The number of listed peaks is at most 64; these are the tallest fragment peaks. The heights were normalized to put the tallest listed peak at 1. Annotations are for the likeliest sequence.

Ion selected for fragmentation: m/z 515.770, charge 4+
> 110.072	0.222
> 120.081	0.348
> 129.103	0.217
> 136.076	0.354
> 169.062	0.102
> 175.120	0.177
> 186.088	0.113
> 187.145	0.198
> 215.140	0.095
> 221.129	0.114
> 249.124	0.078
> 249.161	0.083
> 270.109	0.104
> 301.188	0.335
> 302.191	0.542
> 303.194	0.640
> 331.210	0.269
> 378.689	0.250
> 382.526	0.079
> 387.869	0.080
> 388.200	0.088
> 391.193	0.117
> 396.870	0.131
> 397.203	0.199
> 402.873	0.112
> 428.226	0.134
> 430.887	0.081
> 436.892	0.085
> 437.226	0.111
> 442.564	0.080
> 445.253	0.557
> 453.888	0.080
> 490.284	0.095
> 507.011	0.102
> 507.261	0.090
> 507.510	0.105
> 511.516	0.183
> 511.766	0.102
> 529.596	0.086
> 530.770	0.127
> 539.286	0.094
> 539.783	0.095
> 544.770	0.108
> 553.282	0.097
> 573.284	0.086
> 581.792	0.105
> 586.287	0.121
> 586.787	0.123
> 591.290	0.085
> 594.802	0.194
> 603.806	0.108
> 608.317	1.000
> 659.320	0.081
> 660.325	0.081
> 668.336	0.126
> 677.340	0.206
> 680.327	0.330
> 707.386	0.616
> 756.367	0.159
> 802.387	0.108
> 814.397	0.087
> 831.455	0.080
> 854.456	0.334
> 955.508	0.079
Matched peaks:
110.072,immonium H
120.081,immonium F
136.076,immonium Y
175.120,y1
187.145,int(TL-CO)
215.140,int(TL)
221.129,int(TF-CO)
249.124,int(TF)
331.210,y3
402.873,b10 3+
428.226,y4-NH3
445.253,y4
511.516,parent-NH3 4+
511.766,parent-NH3 4+ iso1
544.770,b9-NH3 2+
553.282,b9 2+
573.284,y14 3+
591.290,y5-NH3
594.802,b10-H2O 2+
603.806,b10 2+
608.317,y5
668.336,b11-H2O 2+
677.340,b11 2+
707.386,y6
854.456,b7
955.508,y8
Top candidate: KTLNPHYNHTFVYNGVR - 99%
Molecular formula: C94H138N28O25
Backbone bonds with an ion: 9 of 16
Observed mass: 2059.051 Da

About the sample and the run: Sampled organism(s): Homo sapiens. Proteins were subjected to digestion with trypsin. The data were collected using HCD fragmentation.